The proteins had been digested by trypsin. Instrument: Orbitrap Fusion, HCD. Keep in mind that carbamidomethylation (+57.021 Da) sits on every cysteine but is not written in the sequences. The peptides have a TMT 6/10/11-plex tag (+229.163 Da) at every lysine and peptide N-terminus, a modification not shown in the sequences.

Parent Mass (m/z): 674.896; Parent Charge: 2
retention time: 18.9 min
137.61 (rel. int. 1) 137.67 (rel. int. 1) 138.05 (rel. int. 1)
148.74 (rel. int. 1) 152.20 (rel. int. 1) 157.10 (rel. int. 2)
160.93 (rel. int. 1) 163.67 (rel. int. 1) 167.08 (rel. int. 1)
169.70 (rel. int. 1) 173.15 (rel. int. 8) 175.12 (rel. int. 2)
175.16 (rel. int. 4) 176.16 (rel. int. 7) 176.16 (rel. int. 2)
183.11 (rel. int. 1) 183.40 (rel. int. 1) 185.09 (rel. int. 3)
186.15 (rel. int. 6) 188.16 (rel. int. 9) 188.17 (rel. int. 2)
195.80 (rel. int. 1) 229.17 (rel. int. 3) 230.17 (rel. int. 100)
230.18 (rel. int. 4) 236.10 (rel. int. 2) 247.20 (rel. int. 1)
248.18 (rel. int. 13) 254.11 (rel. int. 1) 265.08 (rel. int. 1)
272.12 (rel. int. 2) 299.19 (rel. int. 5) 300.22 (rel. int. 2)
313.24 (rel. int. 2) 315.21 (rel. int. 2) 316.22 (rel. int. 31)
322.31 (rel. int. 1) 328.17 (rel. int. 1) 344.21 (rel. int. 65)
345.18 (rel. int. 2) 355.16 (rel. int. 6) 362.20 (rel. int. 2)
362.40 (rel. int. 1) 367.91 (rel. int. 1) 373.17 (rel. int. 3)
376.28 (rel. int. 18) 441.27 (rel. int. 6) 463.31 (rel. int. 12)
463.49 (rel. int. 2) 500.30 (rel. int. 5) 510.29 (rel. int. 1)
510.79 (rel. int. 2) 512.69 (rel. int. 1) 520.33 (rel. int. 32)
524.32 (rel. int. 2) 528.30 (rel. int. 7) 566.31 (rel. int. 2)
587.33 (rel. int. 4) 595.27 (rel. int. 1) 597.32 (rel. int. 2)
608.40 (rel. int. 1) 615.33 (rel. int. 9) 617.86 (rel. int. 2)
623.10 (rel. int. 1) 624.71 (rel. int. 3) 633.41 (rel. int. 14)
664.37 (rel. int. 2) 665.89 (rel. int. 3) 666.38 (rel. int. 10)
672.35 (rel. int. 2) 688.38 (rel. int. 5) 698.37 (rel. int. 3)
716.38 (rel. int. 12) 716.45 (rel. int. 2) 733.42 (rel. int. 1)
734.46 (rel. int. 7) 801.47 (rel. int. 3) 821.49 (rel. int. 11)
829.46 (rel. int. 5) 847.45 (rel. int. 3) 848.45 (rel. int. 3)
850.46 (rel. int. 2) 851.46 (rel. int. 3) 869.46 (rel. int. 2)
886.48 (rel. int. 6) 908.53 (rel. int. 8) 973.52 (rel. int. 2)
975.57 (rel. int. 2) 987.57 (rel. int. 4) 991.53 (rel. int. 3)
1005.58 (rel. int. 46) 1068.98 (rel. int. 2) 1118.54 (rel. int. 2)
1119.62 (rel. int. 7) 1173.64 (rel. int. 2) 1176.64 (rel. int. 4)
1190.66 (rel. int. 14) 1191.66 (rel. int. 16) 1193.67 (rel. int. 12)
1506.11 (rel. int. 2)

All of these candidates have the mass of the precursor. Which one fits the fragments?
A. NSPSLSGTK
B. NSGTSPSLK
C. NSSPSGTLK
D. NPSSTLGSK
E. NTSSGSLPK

Answer: D
Tally of matched b and y ions: 8 for A, 4 for B, 6 for C, 16 for D and 4 for E.

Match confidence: 99%
Assigned peaks: 376.28 -> y1, 463.31 -> y2, 520.33 -> y3, 633.41 -> y4, 734.46 -> y5, 821.49 -> y6, 908.53 -> y7, 1005.58 -> y8, 344.21 -> b1, 441.27 -> b2, 528.30 -> b3, 615.33 -> b4, 716.38 -> b5, 829.46 -> b6, 886.48 -> b7, 973.52 -> b8, 716.45 -> y5-H2O, 987.57 -> y8-H2O, 510.29 -> b3-H2O, 597.32 -> b4-H2O, 698.37 -> b5-H2O, 869.46 -> b7-NH3, 316.22 -> a1, 500.30 -> a3, 587.33 -> a4, 688.38 -> a5, 801.47 -> a6, 665.89 -> precursor-H2O++, 666.38 -> precursor-NH3++, 157.10 -> PS-CO internal, 167.08 -> PS-H2O internal, 185.09 -> PS internal, 254.11 -> PSS-H2O internal, 272.12 -> PSS internal, 373.17 -> PSST internal, 230.17 -> tag ion